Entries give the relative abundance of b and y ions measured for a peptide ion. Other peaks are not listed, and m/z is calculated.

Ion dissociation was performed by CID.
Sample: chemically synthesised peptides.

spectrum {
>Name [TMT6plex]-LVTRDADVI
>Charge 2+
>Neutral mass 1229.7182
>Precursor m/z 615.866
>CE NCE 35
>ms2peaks
343.25(30) = b1
350.24(20) = b4++
407.75(180) = b5++
442.32(30) = b2
443.27(30) = b6++
500.78(999) = b7++
543.37(20) = b3
550.32(150) = b8++
789.41(20) = y7
888.48(40) = y8
1000.56(10) = b7
}

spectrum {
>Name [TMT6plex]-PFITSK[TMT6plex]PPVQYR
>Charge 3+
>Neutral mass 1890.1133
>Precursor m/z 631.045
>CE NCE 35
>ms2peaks
331.68(10) = y5++
338.18(20) = y2
380.21(30) = y6++
466.24(20) = y3
474.29(110) = b2
558.84(100) = y7++
565.31(20) = y4
566.86(999) = b6++
587.38(140) = b3
602.36(120) = y8++
615.39(80) = b7++
652.88(210) = y9++
662.36(70) = y5
688.42(70) = b4
709.42(170) = y10++
713.45(140) = b9++
759.41(619) = y6
775.46(50) = b5
777.48(330) = b10++
782.96(150) = y11++
859.01(200) = b11++
1116.67(20) = y7
1132.71(30) = b6
1203.70(20) = y8
1304.75(40) = y9
}

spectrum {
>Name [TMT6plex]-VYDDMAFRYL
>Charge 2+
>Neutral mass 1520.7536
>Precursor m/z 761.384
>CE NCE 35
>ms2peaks
295.17(20) = y2
329.24(140) = b1
451.27(30) = y3
492.30(60) = b2
515.74(10) = y8++
598.33(40) = y4
607.33(719) = b3
614.31(569) = b8++
669.37(60) = y5
695.84(140) = b9++
722.36(999) = b4
800.41(999) = y6
853.40(130) = b5
915.44(679) = y7
924.43(270) = b6
1030.47(80) = y8
1071.50(100) = b7
1193.53(260) = y9
}

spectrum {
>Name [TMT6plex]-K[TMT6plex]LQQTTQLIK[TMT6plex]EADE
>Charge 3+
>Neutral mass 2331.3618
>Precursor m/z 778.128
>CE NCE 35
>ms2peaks
294.22(33) = b1++
350.76(67) = b2++
414.79(166) = b3++
478.82(266) = b4++
529.34(300) = b5++
579.87(333) = b6++
587.43(100) = b1
643.90(999) = b7++
700.51(832) = b2
756.98(300) = b9++
820.42(500) = y5
828.57(67) = b3
933.51(400) = y6
935.61(166) = b10++
956.63(100) = b4
1000.13(67) = b11++
1035.65(33) = b12++
1046.59(300) = y7
1057.68(33) = b5
1158.72(67) = b6
1174.65(100) = y8
1275.70(100) = y9
1286.78(33) = b7
1376.75(100) = y10
1399.87(33) = b8
}

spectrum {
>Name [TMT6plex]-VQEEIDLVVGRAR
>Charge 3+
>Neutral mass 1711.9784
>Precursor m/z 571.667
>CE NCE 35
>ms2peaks
175.12(20) = y1
230.14(40) = y4++
246.16(10) = y2
279.68(40) = y5++
329.24(70) = b1
385.75(999) = y7++
402.26(30) = y3
443.27(50) = y8++
457.30(50) = b2
459.28(70) = y4
499.81(210) = y9++
558.35(150) = y5
564.33(50) = y10++
586.34(70) = b3
628.85(20) = y11++
657.42(50) = y6
692.88(60) = y12++
715.38(210) = b4
734.42(80) = b11++
769.94(90) = b12++
770.50(110) = y7
828.47(30) = b5
885.53(10) = y8
943.49(410) = b6
1056.58(60) = b7
1155.65(20) = b8
}

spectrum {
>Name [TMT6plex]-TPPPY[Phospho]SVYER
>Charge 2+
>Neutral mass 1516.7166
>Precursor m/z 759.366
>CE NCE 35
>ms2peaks
304.16(20) = y2
331.22(390) = b1
467.22(30) = y3
497.21(20) = y7++
545.73(70) = y8++
594.26(280) = y9++
993.41(40) = y7
1051.51(20) = b7
1090.46(130) = y8
1187.51(999) = y9
1214.57(20) = b8
1343.61(30) = b9
}

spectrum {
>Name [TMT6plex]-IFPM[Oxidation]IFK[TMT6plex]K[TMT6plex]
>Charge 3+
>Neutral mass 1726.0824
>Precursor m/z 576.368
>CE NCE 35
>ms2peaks
188.64(25) = y1++
343.25(475) = b1
376.28(162) = y1
440.80(275) = y3++
490.32(587) = b2
587.38(999) = b3
619.39(674) = y6++
676.41(162) = b7++
692.92(812) = y7++
733.53(87) = y2
734.41(75) = b4
847.49(37) = b5
880.60(75) = y3
993.69(25) = y4
994.56(25) = b6
}

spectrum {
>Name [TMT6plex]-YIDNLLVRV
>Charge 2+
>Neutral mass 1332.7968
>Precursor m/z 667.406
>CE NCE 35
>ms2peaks
274.19(20) = y2
373.26(20) = y3
393.23(130) = b1
486.34(30) = y4
506.32(70) = b2
599.42(30) = y5
608.87(270) = b8++
621.34(999) = b3
713.47(949) = y6
735.39(130) = b4
828.49(100) = y7
848.47(240) = b5
941.58(160) = y8
961.56(210) = b6
1060.62(100) = b7
}

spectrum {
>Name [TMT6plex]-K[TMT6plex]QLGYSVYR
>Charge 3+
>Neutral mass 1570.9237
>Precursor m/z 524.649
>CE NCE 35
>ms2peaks
175.12(160) = y1
294.22(140) = b1++
338.18(20) = y2
344.18(160) = y5++
358.25(350) = b2++
414.79(320) = b3++
429.23(20) = y7++
437.25(30) = y3
443.30(250) = b4++
493.26(10) = y8++
568.35(769) = b6++
587.43(40) = b1
617.88(999) = b7++
687.35(70) = y5
699.41(789) = b8++
715.49(20) = b2
744.37(330) = y6
857.45(100) = y7
985.51(70) = y8
1048.66(10) = b5
1135.69(10) = b6
}

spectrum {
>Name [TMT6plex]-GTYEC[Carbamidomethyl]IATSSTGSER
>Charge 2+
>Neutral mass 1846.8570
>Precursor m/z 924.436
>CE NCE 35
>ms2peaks
287.19(110) = b1
304.16(20) = y2
388.24(200) = b2
391.19(40) = y3
412.69(10) = y8++
448.22(90) = y4
549.26(170) = y5
551.30(340) = b3
636.29(320) = y6
680.35(899) = b4
723.33(410) = y7
781.34(20) = y14++
824.37(539) = y8
840.38(799) = b5
895.41(859) = y9
953.46(689) = b6
1008.50(330) = y10
1024.50(859) = b7
1125.54(460) = b8
1168.53(999) = y11
1212.58(240) = b9
1297.57(480) = y12
1299.61(160) = b10
1400.66(100) = b11
1457.68(110) = b12
1460.63(400) = y13
1544.71(80) = b13
1561.68(230) = y14
1673.75(470) = b14
}